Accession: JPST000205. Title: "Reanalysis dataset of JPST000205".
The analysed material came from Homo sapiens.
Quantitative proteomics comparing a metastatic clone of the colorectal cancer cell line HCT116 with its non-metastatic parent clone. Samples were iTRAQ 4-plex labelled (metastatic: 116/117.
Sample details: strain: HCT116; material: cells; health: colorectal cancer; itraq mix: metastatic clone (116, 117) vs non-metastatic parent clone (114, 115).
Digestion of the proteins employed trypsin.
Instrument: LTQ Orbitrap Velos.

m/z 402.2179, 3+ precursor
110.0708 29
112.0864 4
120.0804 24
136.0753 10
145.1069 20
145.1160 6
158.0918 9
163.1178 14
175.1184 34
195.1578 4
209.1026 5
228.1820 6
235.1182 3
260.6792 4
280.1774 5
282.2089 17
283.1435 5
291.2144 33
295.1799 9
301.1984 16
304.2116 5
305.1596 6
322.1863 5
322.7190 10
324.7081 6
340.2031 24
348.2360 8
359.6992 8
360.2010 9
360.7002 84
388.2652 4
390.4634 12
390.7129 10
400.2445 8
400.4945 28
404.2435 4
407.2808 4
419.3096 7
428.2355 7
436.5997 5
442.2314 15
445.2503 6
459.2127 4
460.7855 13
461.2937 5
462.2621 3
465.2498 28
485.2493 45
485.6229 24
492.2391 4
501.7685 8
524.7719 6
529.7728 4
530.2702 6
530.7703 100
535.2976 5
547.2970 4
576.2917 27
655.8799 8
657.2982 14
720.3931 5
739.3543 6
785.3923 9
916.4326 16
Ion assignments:
- 175.1184: y1 +R
- 322.1863: y2 +F
- 485.2493: y3 +Y
- 657.2982: y5 +GD
- 465.2498: y6^2 +K[+144.1021]
- 720.3931: b4
- 360.7002: b4^2
- 442.2314: b5^2 +Y
- 158.0918: y1-NH3
- 305.1596: y2-NH3
- 445.2503: internal-K[+144.1021]GD
- 112.0864: immonium R-NH3
- 120.0804: immonium F
- 136.0753: immonium Y
Match: [+144.1021]-MK[+144.1021]GDYFR [very strong, 99%]
Modifications: an iTRAQ 4-plex tag on the N-terminus and an iTRAQ 4-plex tag on K2; Theoretical neutral mass: 1203.6314 Da; Precursor mass error: +0.4 ppm